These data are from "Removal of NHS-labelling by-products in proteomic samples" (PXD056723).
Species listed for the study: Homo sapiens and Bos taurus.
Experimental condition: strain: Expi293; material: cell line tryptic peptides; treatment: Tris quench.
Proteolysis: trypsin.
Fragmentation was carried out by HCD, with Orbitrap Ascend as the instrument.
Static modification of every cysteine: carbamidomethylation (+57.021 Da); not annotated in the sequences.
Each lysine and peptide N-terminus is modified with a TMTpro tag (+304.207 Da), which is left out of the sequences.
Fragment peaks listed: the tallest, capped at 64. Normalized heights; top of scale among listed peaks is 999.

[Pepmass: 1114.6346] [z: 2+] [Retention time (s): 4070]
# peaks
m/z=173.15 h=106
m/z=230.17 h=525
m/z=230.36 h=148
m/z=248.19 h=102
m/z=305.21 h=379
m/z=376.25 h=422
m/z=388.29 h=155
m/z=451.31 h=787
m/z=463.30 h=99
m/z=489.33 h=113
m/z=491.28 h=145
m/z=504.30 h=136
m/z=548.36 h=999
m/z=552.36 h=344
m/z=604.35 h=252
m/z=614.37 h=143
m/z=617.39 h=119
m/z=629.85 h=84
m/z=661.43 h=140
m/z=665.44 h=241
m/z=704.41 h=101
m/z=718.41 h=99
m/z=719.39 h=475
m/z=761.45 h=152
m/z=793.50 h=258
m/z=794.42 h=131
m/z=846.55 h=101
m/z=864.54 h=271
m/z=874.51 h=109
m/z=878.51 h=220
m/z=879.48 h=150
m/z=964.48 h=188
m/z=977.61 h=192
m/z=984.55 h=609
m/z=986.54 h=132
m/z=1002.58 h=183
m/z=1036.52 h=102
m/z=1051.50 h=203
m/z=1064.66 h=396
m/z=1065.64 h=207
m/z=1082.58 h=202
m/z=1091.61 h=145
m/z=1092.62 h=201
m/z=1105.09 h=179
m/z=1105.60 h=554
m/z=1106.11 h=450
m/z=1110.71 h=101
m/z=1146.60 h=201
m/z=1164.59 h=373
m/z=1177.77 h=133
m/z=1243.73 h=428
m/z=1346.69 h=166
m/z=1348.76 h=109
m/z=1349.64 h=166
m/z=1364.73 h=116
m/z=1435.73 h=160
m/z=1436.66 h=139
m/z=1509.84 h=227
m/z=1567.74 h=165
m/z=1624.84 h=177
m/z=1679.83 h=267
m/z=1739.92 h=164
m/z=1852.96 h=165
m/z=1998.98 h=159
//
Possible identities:
1. AIDDSSASISLAQLTK (high, 90%)
Theoretical neutral mass: 2227.2557 Da; Intensity explained: 47%; Bond coverage: 13 of 15; Measured neutral mass: 2227.255 Da
Fragment assignments: 305.21 -> cleaved tag, 376.25 -> b1, 451.31 -> y1, 489.33 -> b2, 552.36 -> y2, 604.35 -> b3, 665.44 -> y3, 719.39 -> b4, 793.50 -> y4, 846.55 -> y5-18, 864.54 -> y5, 964.48 -> b7, 977.61 -> y6, 1051.50 -> b8, 1064.66 -> y7, 1105.60 -> parent-18^2, 1106.11 -> parent-17^2, 1146.60 -> b9-18, 1164.59 -> b9, 1346.69 -> b11-18, 1364.73 -> b11, 1435.73 -> b12, 1509.84 -> y12, 1739.92 -> y14